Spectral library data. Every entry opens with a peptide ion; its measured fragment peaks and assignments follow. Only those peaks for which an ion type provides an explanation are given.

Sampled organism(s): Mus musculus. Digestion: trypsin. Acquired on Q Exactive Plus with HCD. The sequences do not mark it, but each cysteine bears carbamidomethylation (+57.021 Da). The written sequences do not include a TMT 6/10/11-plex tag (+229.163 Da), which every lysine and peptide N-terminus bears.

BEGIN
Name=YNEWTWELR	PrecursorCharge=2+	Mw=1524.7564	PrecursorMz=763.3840
102.055 , 4 (immonium E); 112.087 , 4 (immonium R-NH3)
136.075 , 20 (immonium Y); 158.092 , 11 (y1-NH3)
159.091 , 35 (immonium W); 175.119 , 44 (y1)
230.170 , 100 (cleaved tag); 271.176 , 9 (y2-NH3)
288.202 , 37 (y2); 365.237 , 9 (a1)
393.232 , 11 (b1); 417.175 , 3 (internal EWT)
417.244 , 2 (y3); 479.280 , 2 (a2)
507.275 , 7 (b2); 603.325 , 3 (y4)
608.323 , 6 (a3); 636.317 , 18 (b3)
704.367 , 3 (y5); 754.876 , 3 (prec-NH3(2+))
794.399 , 6 (a4); 822.396 , 10 (b4)
890.451 , 7 (y6); 895.446 , 2 (a5)
905.433 , 5 (b5-H2O); 923.441 , 13 (b5)
1019.490 , 3 (y7); 1109.518 , 5 (b6)
1133.530 , 5 (y8); 1238.561 , 6 (b7)
END
Chance of being right: 0.99

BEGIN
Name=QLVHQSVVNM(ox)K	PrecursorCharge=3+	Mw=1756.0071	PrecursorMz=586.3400
101.071 , 12 (immonium Q); 110.071 , 100 (immonium H)
159.112 , 3 (internal SV-CO); 187.107 , 3 (internal SV)
198.086 , 9 (internal QS-H2O); 216.097 , 8 (internal QS)
230.169 , 41 (cleaved tag); 266.124 , 10 (internal HQ)
330.232 , 5 (a1); 354.222 , 29 (b4(2+))
358.227 , 27 (b1); 376.273 , 23 (y1)
418.251 , 42 (b5(2+)); 443.316 , 3 (a2)
452.762 , 50 (b6-H2O(2+)); 459.309 , 13 (y2-CH4SO)
461.767 , 38 (b6(2+)); 471.310 , 49 (b2)
502.293 , 13 (b7-H2O(2+)); 511.302 , 7 (b7(2+))
523.307 , 9 (y2); 542.383 , 8 (a3)
570.378 , 77 (b3); 573.353 , 38 (y3-CH4SO)
637.351 , 11 (y3); 672.421 , 29 (y4-CH4SO)
679.442 , 5 (a4); 707.436 , 27 (b4)
736.417 , 8 (y4); 771.488 , 7 (y5-CH4SO)
835.486 , 3 (b5); 858.520 , 13 (y6-CH4SO)
922.518 , 7 (b6)
END
Chance of being right: 0.99

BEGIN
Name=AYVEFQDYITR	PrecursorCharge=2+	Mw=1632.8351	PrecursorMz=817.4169
101.071 , 4 (immonium Q); 102.055 , 4 (immonium E)
112.087 , 5 (immonium R-NH3); 120.081 , 25 (immonium F)
136.075 , 50 (immonium Y); 157.108 , 3 (y1-H2O)
158.092 , 11 (y1-NH3); 175.118 , 39 (y1)
197.128 , 4 (internal IT-H2O); 201.122 , 3 (internal VE-CO)
215.138 , 4 (internal IT); 229.117 , 3 (internal VE)
230.169 , 100 (cleaved tag); 244.091 , 7 (internal QD)
249.159 , 4 (internal YI-CO); 251.102 , 4 (internal DY-CO)
259.139 , 12 (y2-NH3); 273.211 , 19 (a1)
276.133 , 5 (internal FQ); 276.165 , 6 (y2)
277.153 , 2 (internal YI); 279.096 , 2 (internal DY)
301.206 , 30 (b1); 372.223 , 2 (y3-NH3)
389.249 , 2 (y3); 391.159 , 8 (internal FQD)
436.274 , 7 (a2); 464.268 , 30 (b2)
535.343 , 3 (a3); 552.312 , 46 (y4)
563.336 , 16 (b3); 692.378 , 31 (b4)
839.445 , 6 (b5); 942.462 , 9 (y7)
967.505 , 3 (b6); 1071.506 , 7 (y8)
1082.529 , 25 (b7); 1170.577 , 6 (y9)
1245.588 , 4 (b8); 1333.639 , 8 (y10)
END
Chance of being right: 0.90

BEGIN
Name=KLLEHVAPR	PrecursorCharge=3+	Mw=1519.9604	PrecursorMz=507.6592
110.071 , 94 (immonium H); 112.087 , 9 (immonium R-NH3)
157.108 , 5 (y1-H2O); 158.092 , 12 (y1-NH3)
175.118 , 53 (y1); 209.139 , 9 (internal HV-CO)
230.169 , 77 (cleaved tag); 237.134 , 10 (internal HV)
249.097 , 3 (internal EH-H2O); 255.144 , 54 (y2-NH3)
267.108 , 9 (internal EH); 272.171 , 22 (y2)
294.216 , 41 (b1(2+)); 308.171 , 3 (internal HVA)
326.181 , 10 (y3-NH3); 343.207 , 23 (y3)
350.758 , 39 (b2(2+)); 366.177 , 3 (internal EHV)
380.191 , 3 (internal LEH); 407.300 , 35 (b3(2+))
442.276 , 27 (y4); 471.821 , 100 (b4(2+))
540.351 , 84 (b5(2+)); 579.334 , 39 (y5)
587.426 , 11 (b1); 589.885 , 23 (b6(2+))
625.402 , 20 (b7(2+)); 708.375 , 19 (y6)
813.592 , 6 (b3); 821.458 , 13 (y7)
934.545 , 13 (y8); 942.633 , 13 (b4)
END
Chance of being right: 0.99